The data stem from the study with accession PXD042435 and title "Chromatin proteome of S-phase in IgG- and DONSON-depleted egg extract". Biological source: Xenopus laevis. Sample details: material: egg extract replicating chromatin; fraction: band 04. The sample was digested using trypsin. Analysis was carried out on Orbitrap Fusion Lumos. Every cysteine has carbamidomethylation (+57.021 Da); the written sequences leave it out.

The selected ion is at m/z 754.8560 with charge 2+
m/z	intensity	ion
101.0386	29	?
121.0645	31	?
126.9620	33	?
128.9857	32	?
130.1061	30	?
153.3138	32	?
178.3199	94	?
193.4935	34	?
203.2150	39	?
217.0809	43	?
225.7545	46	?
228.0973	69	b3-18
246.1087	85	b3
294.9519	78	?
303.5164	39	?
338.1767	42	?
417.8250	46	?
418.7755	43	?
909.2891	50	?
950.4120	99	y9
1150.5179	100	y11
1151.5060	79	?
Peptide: SSALSLDQSEGSAEK, 0.60; something else, 0.40
Precursor neutral mass: 1507.697 Da